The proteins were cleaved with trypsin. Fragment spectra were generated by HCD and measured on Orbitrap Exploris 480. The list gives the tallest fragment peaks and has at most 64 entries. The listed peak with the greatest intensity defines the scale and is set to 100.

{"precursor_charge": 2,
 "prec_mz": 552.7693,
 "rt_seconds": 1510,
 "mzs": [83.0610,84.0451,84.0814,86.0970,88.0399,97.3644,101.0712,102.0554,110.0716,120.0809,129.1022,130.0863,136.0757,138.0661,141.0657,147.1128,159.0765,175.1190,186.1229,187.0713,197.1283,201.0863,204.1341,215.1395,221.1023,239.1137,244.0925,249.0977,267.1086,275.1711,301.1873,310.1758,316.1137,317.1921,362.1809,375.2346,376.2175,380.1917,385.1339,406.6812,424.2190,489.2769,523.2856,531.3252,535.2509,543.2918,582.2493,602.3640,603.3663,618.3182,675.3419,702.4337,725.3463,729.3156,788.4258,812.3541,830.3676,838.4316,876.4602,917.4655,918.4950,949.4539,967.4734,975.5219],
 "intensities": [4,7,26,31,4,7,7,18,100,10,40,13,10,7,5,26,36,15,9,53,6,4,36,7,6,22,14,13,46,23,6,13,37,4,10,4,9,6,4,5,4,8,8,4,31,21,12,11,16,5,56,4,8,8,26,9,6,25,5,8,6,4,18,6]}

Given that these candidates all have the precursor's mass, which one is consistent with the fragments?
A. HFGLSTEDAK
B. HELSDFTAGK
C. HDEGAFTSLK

B, which is HELSDFTAGK. For the b and y ions, the match counts are 2 for A, 13 for B and 2 for C.

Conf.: very high, 99%
Identified fragments:
- y1, 147.1128
- y2, 204.1341
- y3, 275.1711
- y4, 376.2175
- y5, 523.2856
- y7, 725.3463
- y8, 838.4316
- y9, 967.4734
- b2, 267.1086
- b3, 380.1917
- b5, 582.2493
- b6, 729.3156
- b7, 830.3676
- y1-18, 129.1022
- y1-17, 130.0863
- y2-18, 186.1229
- y9-18, 949.4539
- b2-18, 249.0977
- b3-18, 362.1809
- b7-18, 812.3541
- b7-18^2, 406.6812
- a2, 239.1137
- imm. E-18, 84.0451
- imm. K-17, 84.0814
- imm. L/I, 86.0970
- imm. D, 88.0399
- imm. E, 102.0554
- imm. H, 110.0716
- imm. F, 120.0809
Probable co-eluting peptide: DAEIGENSIR/2 at m/z 552.27, with y1 175.1190, b2 187.0713, b3 316.1137, y3 375.2346, y4 489.2769, y5 618.3182, y6 675.3419, y7 788.4258, y8 917.4655